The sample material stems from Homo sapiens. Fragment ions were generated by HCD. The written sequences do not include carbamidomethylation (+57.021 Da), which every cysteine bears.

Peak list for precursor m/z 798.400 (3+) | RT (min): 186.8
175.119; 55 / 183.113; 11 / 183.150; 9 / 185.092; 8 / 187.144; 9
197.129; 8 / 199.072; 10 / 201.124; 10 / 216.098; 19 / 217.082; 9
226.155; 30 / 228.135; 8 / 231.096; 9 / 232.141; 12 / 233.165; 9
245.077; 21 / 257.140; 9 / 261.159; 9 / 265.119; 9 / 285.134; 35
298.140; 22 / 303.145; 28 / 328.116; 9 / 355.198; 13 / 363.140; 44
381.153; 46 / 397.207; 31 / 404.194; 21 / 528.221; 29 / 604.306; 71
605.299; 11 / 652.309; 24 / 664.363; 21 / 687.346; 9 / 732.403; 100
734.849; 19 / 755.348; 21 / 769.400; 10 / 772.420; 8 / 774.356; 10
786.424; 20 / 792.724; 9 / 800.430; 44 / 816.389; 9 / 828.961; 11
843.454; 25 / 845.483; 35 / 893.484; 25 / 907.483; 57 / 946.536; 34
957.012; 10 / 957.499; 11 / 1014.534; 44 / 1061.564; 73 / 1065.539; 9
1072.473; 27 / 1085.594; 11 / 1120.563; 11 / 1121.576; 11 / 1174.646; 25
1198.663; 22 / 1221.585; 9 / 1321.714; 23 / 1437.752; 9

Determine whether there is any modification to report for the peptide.
No reportable modification.

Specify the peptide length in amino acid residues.
It contains 20 residues.

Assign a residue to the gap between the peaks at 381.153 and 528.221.
The gap equals 147.068 and corresponds to phenylalanine (F), which has a residue mass of 147.068.

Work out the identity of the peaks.
732.403 [y6]; 1061.564 [y9]; 604.306 [y5]; 175.119 [y1]; 381.153 [b3]; 363.140 [b3-H2O]; 845.483 [y7]; 285.134 [HF internal]; 946.536 [y8]; 528.221 [b4]; 1072.473 [b9]; 1174.646 [y10]; 1321.714 [y11]; 755.348 [b6]; 216.098 [a2]; 769.400 [y13++]; 199.072 [TD-H2O internal]; 233.165 [FL-CO internal]; 261.159 [FL internal]; 792.724 [precursor-NH3+++]; 257.140 [HF-CO internal]; 217.082 [TD internal]; 228.135 [LN internal]

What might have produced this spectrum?
NEHFLNTTDFLDTIKSNLDR [99%]

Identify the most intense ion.
Identity of m/z 732.403: y6 - the last 6 residues (KSNLDR), charge 1+.